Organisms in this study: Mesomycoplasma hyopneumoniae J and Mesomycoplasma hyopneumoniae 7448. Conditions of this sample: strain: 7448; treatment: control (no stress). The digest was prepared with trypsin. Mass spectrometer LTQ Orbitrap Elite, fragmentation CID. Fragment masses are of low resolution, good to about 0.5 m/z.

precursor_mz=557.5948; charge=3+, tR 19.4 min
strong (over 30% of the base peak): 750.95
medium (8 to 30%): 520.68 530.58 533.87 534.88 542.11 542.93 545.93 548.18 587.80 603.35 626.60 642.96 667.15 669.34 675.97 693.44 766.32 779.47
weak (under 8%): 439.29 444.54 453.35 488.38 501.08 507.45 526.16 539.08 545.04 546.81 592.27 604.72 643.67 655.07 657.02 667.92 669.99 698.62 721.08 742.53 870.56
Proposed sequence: GLDGRDQYYDEIAR
Confidence: 0.99
Molecular formula: C71H107N21O26
Matched intensity: 37%
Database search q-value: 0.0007
Organism: Mesomycoplasma hyopneumoniae
Observed mass: 1669.763 Da
Order taken from the database: G1-L2, G4-Y8, E11-R14
Peak assignments: [(488.38, "y4"), (603.35, "y5"), (766.32, "y6"), (693.44, "y11(2+)"), (750.95, "y12(2+)"), (453.35, "b8(2+)"), (534.88, "b9(2+)"), (592.27, "b10(2+)")]